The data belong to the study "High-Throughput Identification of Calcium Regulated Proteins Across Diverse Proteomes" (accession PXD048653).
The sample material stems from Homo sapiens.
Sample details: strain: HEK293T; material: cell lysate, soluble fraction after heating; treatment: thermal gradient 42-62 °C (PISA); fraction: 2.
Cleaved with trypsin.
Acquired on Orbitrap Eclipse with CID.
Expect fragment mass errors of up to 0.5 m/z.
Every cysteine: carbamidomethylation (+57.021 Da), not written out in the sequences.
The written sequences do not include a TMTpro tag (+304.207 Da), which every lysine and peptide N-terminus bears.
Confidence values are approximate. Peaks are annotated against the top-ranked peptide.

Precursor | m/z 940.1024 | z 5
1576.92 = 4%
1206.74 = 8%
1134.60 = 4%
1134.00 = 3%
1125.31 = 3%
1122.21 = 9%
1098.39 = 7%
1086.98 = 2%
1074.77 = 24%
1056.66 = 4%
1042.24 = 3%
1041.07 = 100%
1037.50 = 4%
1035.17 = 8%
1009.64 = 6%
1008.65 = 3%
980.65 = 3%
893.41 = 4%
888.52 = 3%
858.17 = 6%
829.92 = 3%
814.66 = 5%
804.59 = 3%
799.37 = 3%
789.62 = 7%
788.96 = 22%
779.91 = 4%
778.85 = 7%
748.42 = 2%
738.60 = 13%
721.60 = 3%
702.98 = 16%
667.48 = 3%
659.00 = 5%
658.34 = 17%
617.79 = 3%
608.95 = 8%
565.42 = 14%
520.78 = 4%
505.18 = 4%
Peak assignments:
y4+	799.37
y6+ +PL	1009.64
y7++ +K	721.60
y9++ +AD	814.66
y10++ +S	858.17
y13++ +SSA	980.65
y26+++	1041.07
y27+++ +T	1074.77
y29+++ +AA	1122.21
b2+ +IF	565.42
b5+ +PPE	888.52
b11++	702.98
b12++ +A	738.60
b13+ +T	1576.92
b13++	788.96
y18++ or a9+	1206.74
First choice: IFPPETSASVAATPPPSTASAPAAVNSSASADKPLSNM(+15.99)K
Confidence in the match: 0.90
Not ruled out: none
Chemical formula: C187[13C]21H338N46[15N]6O67S; Theoretical neutral mass: 4695.4887 Da; Mass error: -2.8 ppm; Matched intensity: 68%; Bonds covered: 12 of 38; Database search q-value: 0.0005; Order not shown by the fragments: I1-F2, P3-E5, T6-V10, P14-N26, S27-A29, A31-D32, P34-L35, S36-K39